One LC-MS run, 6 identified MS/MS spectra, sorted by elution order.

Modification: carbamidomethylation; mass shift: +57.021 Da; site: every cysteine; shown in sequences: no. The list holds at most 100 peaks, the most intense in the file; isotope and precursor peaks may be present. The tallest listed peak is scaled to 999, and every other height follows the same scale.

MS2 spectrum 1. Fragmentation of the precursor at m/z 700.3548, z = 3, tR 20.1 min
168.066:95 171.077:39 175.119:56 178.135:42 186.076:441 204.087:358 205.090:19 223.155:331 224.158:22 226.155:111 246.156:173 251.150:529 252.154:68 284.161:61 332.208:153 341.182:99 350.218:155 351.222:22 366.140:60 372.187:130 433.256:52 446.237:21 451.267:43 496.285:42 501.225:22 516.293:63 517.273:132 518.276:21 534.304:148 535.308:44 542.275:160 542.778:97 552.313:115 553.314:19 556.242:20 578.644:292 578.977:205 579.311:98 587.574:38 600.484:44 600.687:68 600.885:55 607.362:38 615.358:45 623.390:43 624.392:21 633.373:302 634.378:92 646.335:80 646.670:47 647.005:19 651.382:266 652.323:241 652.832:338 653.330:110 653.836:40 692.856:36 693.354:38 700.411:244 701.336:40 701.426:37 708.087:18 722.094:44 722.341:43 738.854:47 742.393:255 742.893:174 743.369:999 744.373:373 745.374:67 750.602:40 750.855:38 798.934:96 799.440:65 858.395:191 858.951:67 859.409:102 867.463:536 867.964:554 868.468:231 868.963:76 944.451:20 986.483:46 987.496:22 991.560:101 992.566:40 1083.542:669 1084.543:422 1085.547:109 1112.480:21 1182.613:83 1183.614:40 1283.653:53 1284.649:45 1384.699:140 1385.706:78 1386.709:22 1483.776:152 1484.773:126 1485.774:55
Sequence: HLVTTVPKDPEAAEAR with O-linked sugar of composition HexNAc1Hex1 (+365.132 Da) (unlocalised)
Conf.: very likely
Fragment matches: ox HexNAc-2H2O (168.066), y1 (175.119), ox HexNAc-H2O (186.076), ox HexNAc (204.087), ox HexNAc M+1 (205.090), a2 (223.155), a2 M+1 (224.158), internal-PK (226.155), y2 (246.156), b2 (251.150), b2 M+1 (252.154), b3-H2O (332.208), internal-PKD (341.182), b3 (350.218), b3 M+1 (351.222), ox HexHexNAc (366.140), y7^2+ (372.187), b4-H2O (433.256), y4 (446.237), b4 (451.267), b9^2+ (496.285), y5 (517.273), y5 M+1 (518.276), b5-H2O (534.304), b5-H2O M+1 (535.308), y10^2+ (542.275), y10^2+ M+1 (542.778), b5 (552.313), b5 M+1 (553.314), Y0^3+ (578.644), Y0^3+ M+1 (578.977), Y0^3+ M+2 (579.311), a6 (623.390), a6 M+1 (624.392), b6-H2O (633.373), b6-H2O M+1 (634.378), Y1^3+ (646.335), Y1^3+ M+1 (646.670), Y1^3+ M+2 (647.005), b6 (651.382), y13^2+ (692.856), y13^2+ M+1 (693.354), y14^2+ (742.393), y14^2+ M+1 (742.893), y7 (743.369), y7 M+1 (744.373), y7 M+2 (745.374), y15^2+ (798.934), y15^2+ M+1 (799.440), y8 (858.395), Y0^2+ (867.463), Y0^2+ M+1 (867.964), Y0^2+ M+2 (868.468), Y0^2+ M+3 (868.963), y9 (986.483), b9 (991.560), b9 M+1 (992.566), y10 (1083.542), y10 M+1 (1084.543), y10 M+2 (1085.547), y11 (1182.613), y11 M+1 (1183.614), y12 (1283.653), y12 M+1 (1284.649), y13 (1384.699), y13 M+1 (1385.706), y13 M+2 (1386.709), y14 (1483.776), y14 M+1 (1484.773), y14 M+2 (1485.774)

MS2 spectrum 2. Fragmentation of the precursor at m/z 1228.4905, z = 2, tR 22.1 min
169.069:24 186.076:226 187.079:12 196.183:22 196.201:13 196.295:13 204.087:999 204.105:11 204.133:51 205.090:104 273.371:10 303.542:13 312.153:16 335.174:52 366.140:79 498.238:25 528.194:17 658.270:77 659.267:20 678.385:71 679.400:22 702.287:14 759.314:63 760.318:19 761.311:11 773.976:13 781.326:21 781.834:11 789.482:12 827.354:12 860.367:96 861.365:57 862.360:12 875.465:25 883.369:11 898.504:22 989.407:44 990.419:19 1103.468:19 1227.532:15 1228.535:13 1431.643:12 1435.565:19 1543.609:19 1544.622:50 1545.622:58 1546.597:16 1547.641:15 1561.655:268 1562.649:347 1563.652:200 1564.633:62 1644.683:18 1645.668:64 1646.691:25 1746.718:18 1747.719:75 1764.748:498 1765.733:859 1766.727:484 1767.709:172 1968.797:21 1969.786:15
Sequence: ISEEN[Glycan:HexNAc2Hex3]ETTCYMGK picked at isotope +2
Conf.: very likely
Calculated mass: 2452.9608 Da
Protein: Complement factor H (CFH, P08603)
Fragment matches: ox HexNAc-H2O (186.076), ox HexNAc-H2O M+1 (187.079), ox HexNAc (204.087), y2 (204.133), ox HexNAc M+1 (205.090), b3-H2O (312.153), y3 (335.174), ox HexHexNAc (366.140), y4 (498.238), ox Hex2HexNAc (528.194), y5 (658.270), b6 (702.287), y6 (759.314), y6 M+1 (760.318), Y0^2+ (781.326), Y0^2+ M+1 (781.834), y7 (860.367), y7 M+1 (861.365), y8 (989.407), y8 M+1 (990.419), Y0 (1561.655), Y0 M+1 (1562.649), Y0 M+2 (1563.652), Y1 (1764.748)

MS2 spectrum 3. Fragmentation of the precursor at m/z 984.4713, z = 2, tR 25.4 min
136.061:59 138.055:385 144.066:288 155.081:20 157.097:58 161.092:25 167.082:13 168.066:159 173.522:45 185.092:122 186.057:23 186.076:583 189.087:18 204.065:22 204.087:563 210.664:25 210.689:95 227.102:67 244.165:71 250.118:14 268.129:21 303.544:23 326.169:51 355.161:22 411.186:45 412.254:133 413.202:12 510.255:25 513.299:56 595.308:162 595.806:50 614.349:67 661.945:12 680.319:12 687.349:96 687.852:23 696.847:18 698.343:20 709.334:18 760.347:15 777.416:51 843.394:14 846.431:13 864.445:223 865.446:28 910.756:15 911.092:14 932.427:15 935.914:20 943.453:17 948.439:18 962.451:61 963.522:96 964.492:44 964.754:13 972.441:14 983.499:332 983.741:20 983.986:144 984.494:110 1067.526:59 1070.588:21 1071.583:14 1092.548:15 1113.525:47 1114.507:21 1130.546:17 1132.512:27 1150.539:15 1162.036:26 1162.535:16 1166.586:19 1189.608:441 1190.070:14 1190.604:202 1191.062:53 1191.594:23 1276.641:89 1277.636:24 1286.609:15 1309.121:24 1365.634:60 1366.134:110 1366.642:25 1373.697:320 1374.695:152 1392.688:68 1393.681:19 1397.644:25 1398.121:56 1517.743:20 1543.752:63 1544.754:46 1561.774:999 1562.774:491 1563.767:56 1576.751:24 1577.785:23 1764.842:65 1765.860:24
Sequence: TSPSPEVSYTTPAPK plus O-linked sugar of composition HexNAc2 (+406.159 Da), site not determined
Conf.: very likely
Fragment matches: ox HexNAc fragment (138.055), ox HexNAc fragment (144.066), internal-SP-CO (157.097), a2 (161.092), internal-SP-H2O (167.082), ox HexNAc-2H2O (168.066), internal-SP (185.092), ox HexNAc-H2O (186.076), b2 (189.087), ox HexNAc (204.087), internal-PE (227.102), y2 (244.165), b3-H2O (268.129), internal-PEV (326.169), b4-H2O (355.161), internal-PSPE (411.186), y4 (412.254), internal-SPEV (413.202), internal-PSPEV (510.255), y5 (513.299), y11^2+ (595.308), y11^2+ M+1 (595.806), y6 (614.349), b7-H2O (680.319), y13^2+ (687.349), y13^2+ M+1 (687.852), b7 (698.343), y7 (777.416), y8-H2O (846.431), y8 (864.445), y8 M+1 (865.446), b9 (948.439), y9 (963.522), y10 (1092.548), b11-H2O (1132.512), b11 (1150.539), y11 (1189.608), y11 M+1 (1190.604), y12 (1276.641), y12 M+1 (1277.636), y13 (1373.697), y13 M+1 (1374.695), b14-H2O (1397.644), Y0 (1561.774), Y0 M+1 (1562.774), Y0 M+2 (1563.767), Y1 (1764.842), Y1 M+1 (1765.860)

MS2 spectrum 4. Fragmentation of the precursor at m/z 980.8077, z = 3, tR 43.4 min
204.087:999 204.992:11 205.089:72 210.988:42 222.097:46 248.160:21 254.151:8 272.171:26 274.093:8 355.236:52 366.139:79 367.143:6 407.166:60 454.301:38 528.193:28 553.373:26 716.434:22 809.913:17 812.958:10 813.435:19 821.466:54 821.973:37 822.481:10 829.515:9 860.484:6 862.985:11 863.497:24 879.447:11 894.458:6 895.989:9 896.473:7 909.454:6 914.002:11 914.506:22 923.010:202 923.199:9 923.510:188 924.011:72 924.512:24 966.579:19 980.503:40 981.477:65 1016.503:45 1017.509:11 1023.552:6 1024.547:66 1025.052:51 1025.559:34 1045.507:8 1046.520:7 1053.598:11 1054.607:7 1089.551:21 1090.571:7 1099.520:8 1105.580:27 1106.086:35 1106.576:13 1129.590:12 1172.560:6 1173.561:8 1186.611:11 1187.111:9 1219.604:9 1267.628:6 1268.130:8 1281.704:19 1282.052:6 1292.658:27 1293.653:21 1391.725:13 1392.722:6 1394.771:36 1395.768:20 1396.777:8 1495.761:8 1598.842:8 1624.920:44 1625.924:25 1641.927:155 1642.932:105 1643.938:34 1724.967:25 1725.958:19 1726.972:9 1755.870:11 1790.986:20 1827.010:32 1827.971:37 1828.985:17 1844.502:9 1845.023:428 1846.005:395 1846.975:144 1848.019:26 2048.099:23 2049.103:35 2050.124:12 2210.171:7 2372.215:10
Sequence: LLQVVYLHSNN[Glycan:HexNAc4Hex3]ITK
Conf.: very likely
Calculated mass: 2939.4010 Da
Protein: Biglycan (BGN, P21810)
Fragment matches: ox HexNAc (204.087), ox HexNAc M+1 (205.089), y2 (248.160), b3 (355.236), ox HexHexNAc (366.139), ox HexHexNAc M+1 (367.143), b4 (454.301), ox Hex2HexNAc (528.193), b5 (553.373), b6 (716.434), y7 (813.435), Y0^2+ (821.466), Y0^2+ M+1 (821.973), Y0^2+ M+2 (822.481), Y1^2+ (923.010), Y1^2+ M+1 (923.510), Y1^2+ M+2 (924.011), Y1^2+ M+3 (924.512), b8 (966.579), Y2^2+ (1024.547), Y2^2+ M+1 (1025.052), Y2^2+ M+2 (1025.559), b9 (1053.598), b9 M+1 (1054.607), y9 (1089.551), Y3^2+ (1105.580), Y3^2+ M+1 (1106.086), Y4^2+ (1186.611), Y4^2+ M+1 (1187.111), b11 (1281.704), b12 (1394.771), b12 M+1 (1395.768), b12 M+2 (1396.777), Y0 (1641.927), Y0 M+1 (1642.932), Y0 M+2 (1643.938), Y1 (1845.023), Y2 (2048.099), Y2 M+1 (2049.103), Y2 M+2 (2050.124), Y4 (2372.215)

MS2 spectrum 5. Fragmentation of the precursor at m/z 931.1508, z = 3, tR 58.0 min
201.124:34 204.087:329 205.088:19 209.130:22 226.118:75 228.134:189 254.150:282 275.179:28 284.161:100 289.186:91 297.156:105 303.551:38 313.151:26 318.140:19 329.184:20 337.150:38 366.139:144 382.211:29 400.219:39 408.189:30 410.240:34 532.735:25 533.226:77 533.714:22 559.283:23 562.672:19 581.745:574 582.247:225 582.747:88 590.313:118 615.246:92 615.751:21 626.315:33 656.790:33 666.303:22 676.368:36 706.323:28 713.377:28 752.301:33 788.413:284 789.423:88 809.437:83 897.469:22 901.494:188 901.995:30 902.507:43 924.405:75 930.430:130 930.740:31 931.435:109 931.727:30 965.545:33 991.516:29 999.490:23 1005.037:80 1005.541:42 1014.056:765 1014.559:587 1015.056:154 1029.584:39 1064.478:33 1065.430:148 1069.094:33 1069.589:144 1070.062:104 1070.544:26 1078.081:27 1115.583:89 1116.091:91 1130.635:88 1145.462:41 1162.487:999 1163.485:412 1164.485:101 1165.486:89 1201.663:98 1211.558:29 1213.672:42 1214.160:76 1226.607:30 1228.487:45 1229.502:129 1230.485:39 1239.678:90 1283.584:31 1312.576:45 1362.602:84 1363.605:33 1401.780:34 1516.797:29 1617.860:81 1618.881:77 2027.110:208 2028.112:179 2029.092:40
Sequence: ATVQPQAITDSLATKLPTPTGSTK, carrying O-linked sugar of composition HexNAc1Hex1 (+365.132 Da) at an undetermined site
Conf.: very likely
Fragment matches: internal-TV (201.124), ox HexNAc (204.087), ox HexNAc M+1 (205.088), internal-QP (226.118), internal-VQ (228.134), b3-H2O (254.150), internal-PQA (297.156), ox HexHexNAc (366.139), b4-H2O (382.211), b4 (400.219), internal-PQAI (410.240), y6 (590.313), internal-PQAITD (626.315), y8 (788.413), y8 M+1 (789.423), b8 (809.437), y9 (901.494), y19^2+ (965.545), y20-H2O^2+ (1005.037), y20-H2O^2+ M+1 (1005.541), y20^2+ (1014.056), y20^2+ M+1 (1014.559), y20^2+ M+2 (1015.056), y10 (1029.584), y21-H2O^2+ (1069.094), y21-NH3^2+ (1069.589), y21^2+ (1078.081), y11 (1130.635), y12 (1201.663), Y0^2+ (1213.672), y14 (1401.780), y15 (1516.797), y16 (1617.860), y20 (2027.110), y20 M+1 (2028.112)

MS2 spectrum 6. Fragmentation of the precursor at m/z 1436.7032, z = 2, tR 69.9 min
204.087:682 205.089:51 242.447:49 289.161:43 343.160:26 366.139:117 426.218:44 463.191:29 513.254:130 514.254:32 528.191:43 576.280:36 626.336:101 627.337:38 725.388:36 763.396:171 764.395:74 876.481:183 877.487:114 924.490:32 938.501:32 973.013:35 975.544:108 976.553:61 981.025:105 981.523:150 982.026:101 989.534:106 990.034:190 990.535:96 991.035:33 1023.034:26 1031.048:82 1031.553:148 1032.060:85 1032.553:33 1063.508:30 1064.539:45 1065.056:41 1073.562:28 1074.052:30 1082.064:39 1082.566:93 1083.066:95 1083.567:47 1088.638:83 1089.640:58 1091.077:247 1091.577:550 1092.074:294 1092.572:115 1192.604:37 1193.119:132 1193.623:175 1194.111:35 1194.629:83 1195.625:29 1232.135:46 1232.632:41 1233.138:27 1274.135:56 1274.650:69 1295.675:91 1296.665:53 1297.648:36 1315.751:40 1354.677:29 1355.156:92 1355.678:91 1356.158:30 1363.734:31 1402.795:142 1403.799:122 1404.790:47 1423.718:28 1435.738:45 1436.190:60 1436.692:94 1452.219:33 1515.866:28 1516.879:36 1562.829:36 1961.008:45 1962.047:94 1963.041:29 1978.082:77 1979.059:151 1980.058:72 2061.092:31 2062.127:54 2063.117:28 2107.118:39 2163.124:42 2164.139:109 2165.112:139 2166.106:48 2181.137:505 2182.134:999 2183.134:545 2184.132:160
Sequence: NSFN[Glycan:HexNAc2Hex3]ISNLLVLHLSHNR picked at isotope +2
Conf.: very likely
Calculated mass: 2869.3717 Da
Protein: Prolargin (PRELP, P51888)
Fragment matches: ox HexNAc (204.087), ox HexNAc M+1 (205.089), y2 (289.161), ox HexHexNAc (366.139), y3 (426.218), b4 (463.191), y4 (513.254), y4 M+1 (514.254), ox Hex2HexNAc (528.191), b5 (576.280), y5 (626.336), y5 M+1 (627.337), y6 (763.396), y6 M+1 (764.395), y7 (876.481), y7 M+1 (877.487), y8 (975.544), y8 M+1 (976.553), Y0^2+ (989.534), Y0^2+ M+1 (990.034), Y0^2+ M+2 (990.535), Y0^2+ M+3 (991.035), y9 (1088.638), y9 M+1 (1089.640), Y1^2+ (1091.077), Y1^2+ M+1 (1091.577), Y1^2+ M+2 (1092.074), Y1^2+ M+3 (1092.572), Y2^2+ (1192.604), y11 (1315.751), Y4^2+ (1354.677), y12 (1402.795), y12 M+1 (1403.799), y13 (1515.866), y13 M+1 (1516.879), Y0 (1978.082), Y1 (2181.137), Y1 M+1 (2182.134), Y1 M+2 (2183.134), Y1 M+3 (2184.132)

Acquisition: This sample is of Homo sapiens origin. Human aortic valve leaflets from heart transplant donors (controls) and from patients with calcific aortic valve disease, the latter split into noncalcified and calcified regions, were profiled by extracellular matrix proteomics to study hyalectan remodelling. This dataset holds the guanidine hydrochloride (core matrisome) extracts. Sample conditions: material: aortic valve leaflet; extract: 4 M guanidine hydrochloride extract (core matrisome), deglycosylated. Protease for the digest: trypsin. The measurements used Q Exactive HF as the mass spectrometer and HCD for fragmentation.